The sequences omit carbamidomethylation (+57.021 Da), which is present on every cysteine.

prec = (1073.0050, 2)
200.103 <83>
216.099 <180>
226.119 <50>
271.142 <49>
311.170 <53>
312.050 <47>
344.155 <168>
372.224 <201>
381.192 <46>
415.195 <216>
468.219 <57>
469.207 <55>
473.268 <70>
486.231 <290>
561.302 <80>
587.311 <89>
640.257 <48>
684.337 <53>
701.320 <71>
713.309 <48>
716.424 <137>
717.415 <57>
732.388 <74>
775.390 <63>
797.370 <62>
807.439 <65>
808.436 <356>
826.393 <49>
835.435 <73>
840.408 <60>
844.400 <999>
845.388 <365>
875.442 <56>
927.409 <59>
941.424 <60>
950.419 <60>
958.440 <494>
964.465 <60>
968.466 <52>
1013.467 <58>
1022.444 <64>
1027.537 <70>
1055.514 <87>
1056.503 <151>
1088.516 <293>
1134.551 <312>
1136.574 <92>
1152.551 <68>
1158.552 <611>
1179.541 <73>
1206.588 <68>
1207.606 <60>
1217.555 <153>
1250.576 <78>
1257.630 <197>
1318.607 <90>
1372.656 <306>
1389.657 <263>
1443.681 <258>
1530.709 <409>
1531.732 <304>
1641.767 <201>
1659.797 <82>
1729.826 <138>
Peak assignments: [(200.103, "int QA"), (216.099, "b_2"), (226.119, "int PQ"), (271.142, "int QAA"), (344.155, "b_3"), (372.224, "y_3"), (415.195, "b_4"), (468.219, "b_5-H2O"), (469.207, "b_5-NH3"), (473.268, "y_4"), (486.231, "b_5"), (587.311, "y_5"), (701.320, "b_7"), (826.393, "y_7-H2O"), (844.400, "y_7"), (941.424, "y_8-NH3"), (958.440, "y_8"), (1158.552, "y_10"), (1257.630, "y_11"), (1372.656, "y_12"), (1443.681, "y_13"), (1530.709, "y_14"), (1641.767, "y_15-NH3"), (1729.826, "y_16")]
Call: SQQAAQSADVSLNPCNTPQK picked at isotope +1 - good
Modified residues: only the fixed ones | Elemental formula: C86H142N28O34S | Matched intensity: 55% | Bonds covered: 14 of 19 | Observed mass: 2143.995 Da (M+1 peak)

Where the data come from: The biological source of the sample is Homo sapiens. Recorded for this sample: run type: fraction series; material: cell lysate tryptic digest; method: 2D SCX-RP UHPLC-MS/MS, long gradients; fraction: SCX 10 mM salt step. The sample was digested using trypsin. Method used for fragmentation: HCD.